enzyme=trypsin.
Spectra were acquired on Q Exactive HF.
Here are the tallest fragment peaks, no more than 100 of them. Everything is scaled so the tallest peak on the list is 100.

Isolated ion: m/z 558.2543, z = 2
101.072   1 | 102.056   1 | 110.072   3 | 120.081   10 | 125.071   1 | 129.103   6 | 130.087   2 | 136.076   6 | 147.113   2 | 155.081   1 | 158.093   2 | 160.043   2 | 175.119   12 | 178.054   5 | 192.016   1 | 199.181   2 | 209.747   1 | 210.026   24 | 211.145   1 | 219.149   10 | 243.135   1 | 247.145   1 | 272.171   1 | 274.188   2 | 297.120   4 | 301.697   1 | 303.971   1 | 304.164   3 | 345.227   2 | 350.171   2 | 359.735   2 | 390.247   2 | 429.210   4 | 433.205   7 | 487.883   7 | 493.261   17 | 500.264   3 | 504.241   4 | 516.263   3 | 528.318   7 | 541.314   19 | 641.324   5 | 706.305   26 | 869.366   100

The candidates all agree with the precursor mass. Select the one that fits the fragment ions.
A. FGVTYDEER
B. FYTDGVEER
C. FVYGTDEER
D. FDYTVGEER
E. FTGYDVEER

The answer is C. Matched b and y ions stand at 3 for A, 3 for B, 6 for C, 3 for D and 3 for E.

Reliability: almost certain
Peaks accounted for:
102.06  immonium E
120.08  immonium F
136.08  immonium Y
158.09  y1-17
175.12  y1
219.15  a2
247.15  b2
304.16  y2
433.21  y3
706.31  y6
869.37  y7